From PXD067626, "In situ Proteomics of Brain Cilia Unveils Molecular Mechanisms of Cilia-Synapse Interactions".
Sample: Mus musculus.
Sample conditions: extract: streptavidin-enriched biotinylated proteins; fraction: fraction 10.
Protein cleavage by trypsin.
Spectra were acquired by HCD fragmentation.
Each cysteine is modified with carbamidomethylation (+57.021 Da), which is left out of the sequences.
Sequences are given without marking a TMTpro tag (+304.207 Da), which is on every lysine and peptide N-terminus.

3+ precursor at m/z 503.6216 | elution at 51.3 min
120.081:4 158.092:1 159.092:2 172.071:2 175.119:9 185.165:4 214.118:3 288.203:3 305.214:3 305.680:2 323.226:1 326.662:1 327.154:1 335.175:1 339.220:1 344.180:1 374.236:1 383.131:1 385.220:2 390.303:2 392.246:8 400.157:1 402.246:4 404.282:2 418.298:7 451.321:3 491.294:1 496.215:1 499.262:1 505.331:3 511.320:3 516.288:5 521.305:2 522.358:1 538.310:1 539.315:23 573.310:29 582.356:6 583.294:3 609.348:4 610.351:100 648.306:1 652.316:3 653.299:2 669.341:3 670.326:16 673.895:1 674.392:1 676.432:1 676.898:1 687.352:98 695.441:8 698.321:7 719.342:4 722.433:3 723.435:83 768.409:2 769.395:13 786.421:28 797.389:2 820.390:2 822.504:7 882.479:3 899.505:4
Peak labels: 175.119: y1+ +R, 288.203: y2+ +I, 402.246: y3+ +N, 516.288: y4+ +N, 573.310: y5+ +G, 687.352: y6+ +N, 344.180: y6++, 786.421: y7+ +V, 899.505: y8+ +L, 392.246: b1+ +S, 539.315: b2+ +F, 610.351: b3+ +A, 723.435: b4+ +L, 822.504: b5+ +V, 158.092: y1-NH3+, 385.220: y3-NH3+, 499.262: y4-NH3+, 670.326: y6-NH3+, 769.395: y7-NH3+, 882.479: y8-NH3+, 521.305: b2-H2O+, 511.320: a2+, 582.356: a3+, 695.441: a4+, 172.071: int NG, 214.118: int VN, 400.157: int NGNN, 120.081: imm. F, 305.214: cleaved tag
Peptide: SFALVNGNNIR
Probability correct: 99%
Monoisotopic mass: 1507.8432 Da
Mass error: -0.1 ppm
Share of listed intensity explained: 86%
Cleavages seen: 10 of 10
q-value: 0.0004
Measured neutral mass: 1507.843 Da
Cleavage: one end was not made by the enzyme
Residues the ladder does not order: none